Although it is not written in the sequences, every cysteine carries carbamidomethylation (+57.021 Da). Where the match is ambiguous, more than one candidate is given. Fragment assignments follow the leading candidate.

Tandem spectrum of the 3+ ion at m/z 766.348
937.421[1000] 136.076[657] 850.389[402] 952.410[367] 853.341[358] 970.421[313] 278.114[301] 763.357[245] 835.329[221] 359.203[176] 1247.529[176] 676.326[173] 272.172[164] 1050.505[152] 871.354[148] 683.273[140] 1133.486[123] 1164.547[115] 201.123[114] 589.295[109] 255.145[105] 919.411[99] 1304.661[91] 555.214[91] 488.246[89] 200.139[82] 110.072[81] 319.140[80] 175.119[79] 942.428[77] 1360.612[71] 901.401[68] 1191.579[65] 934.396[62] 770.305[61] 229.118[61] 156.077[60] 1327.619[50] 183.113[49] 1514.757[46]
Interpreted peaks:
y9	937.421
Imm-Y	136.076
y8	850.389
b9-18	952.410
b8-18	853.341
b9	970.421
b5^2+	278.114
y7	763.357
y3	359.203
b11	1247.529
y6	676.326
y2	272.172
y10	1050.505
b8	871.354
b6	683.273
b10	1133.486
y11	1164.547
internal TV	201.123
y5	589.295
y2-17	255.145
y9-18	919.411
b5	555.214
y4	488.246
Imm-H	110.072
y1	175.119
a9	942.428
b12	1360.612
b7	770.305
y12	1327.619
internal TV-18	183.113
Peptide: NSSHEQSTVYNISSSSTESPR (almost certain)
Formula: C92H145N29O40; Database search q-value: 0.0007; Taxon: Spodoptera frugiperda; Stretches of unproven order: N1-E5

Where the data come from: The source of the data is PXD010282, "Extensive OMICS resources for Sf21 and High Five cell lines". The study's record names Spodoptera frugiperda and Trichoplusia ni. Sample conditions: strain: Sf21; material: cells; extract: tryptic peptides, high pH reversed-phase prefractionated; method: MaxQuant Andromeda peak list, HCD FTMS. For digestion, trypsin was used. Multiply charged fragments may be listed at their singly charged m/z, since the data were charge-deconvoluted.